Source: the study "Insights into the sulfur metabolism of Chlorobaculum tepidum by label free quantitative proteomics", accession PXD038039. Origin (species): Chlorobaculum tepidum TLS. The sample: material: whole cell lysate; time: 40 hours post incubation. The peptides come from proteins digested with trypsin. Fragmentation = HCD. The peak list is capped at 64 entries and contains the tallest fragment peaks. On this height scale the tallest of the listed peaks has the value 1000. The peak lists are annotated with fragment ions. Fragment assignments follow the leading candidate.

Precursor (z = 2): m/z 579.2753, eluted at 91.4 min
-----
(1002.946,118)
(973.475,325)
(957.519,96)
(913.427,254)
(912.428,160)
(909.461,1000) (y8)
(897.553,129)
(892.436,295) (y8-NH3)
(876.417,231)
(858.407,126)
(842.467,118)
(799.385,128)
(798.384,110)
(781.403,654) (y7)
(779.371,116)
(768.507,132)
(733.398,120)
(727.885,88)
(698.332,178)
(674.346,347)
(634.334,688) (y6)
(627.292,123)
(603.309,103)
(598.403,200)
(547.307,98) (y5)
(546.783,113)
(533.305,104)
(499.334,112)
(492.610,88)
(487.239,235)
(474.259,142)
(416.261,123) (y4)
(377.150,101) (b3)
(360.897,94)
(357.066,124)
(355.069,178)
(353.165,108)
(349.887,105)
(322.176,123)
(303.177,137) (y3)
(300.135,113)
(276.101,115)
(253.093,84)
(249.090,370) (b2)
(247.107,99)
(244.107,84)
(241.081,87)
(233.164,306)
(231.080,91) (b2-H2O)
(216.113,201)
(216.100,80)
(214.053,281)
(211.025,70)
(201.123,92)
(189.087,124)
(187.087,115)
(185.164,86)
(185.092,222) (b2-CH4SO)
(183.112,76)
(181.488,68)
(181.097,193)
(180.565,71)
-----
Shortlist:
  TM[Oxidation]QFSMLGAR, 0.99
Chemical formula: C48H80N14O15S2 | Calculated mass: 1156.5369 Da | Mass error: -0.7 ppm | Cleavages seen: 6 of 9 | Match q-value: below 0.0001 | Source protein: Transcription-repair-coupling factor (mfd, Q8KEN4) | Residues: 709-718 | Observed mass: 1156.536 Da